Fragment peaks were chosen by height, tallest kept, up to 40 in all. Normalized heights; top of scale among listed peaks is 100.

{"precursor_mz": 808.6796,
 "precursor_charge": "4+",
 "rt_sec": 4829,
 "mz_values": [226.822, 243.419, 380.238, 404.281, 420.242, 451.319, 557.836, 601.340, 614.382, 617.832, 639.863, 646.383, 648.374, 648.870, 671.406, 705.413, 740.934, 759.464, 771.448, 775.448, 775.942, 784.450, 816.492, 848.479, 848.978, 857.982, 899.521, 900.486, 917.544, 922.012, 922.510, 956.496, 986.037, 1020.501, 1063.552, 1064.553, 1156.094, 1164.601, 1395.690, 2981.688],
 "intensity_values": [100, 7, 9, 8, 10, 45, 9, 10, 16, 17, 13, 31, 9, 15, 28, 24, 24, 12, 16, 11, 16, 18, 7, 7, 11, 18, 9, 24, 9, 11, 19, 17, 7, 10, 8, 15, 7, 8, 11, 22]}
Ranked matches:
1) (tmtpro)-N(deam)LDDK(tmtpro)TIASFQQQLSDM(ox)GYK(tmtpro), 99%
Molecular formula: C123[13C]21H230N28[15N]6O46S | Precursor error: -1.8 ppm | Backbone bonds with an ion: 12 of 19 | Precursor neutral mass: 3230.689 Da | Order not fixed by the main ion series: L2-T6, Q13-L14, S15-M17
Annotation: 451.319 [y1], 671.406 [y3], 705.413 [b7++], 740.934 [b8++], 922.510 [b11++ M+1], 784.450 [b9++], 857.982 [b10++], 775.942 [b9-NH3++], 614.382 [y2], 648.870 [b6++], 639.863 [b6-H2O++], 848.978 [b10-H2O++], 775.448 [b9-H2O++], 922.012 [b11++], 420.242 [b1], 1020.501 [y6], 986.037 [b12++]

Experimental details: The protease used was trypsin. Mass spectrometer: Orbitrap Fusion Lumos.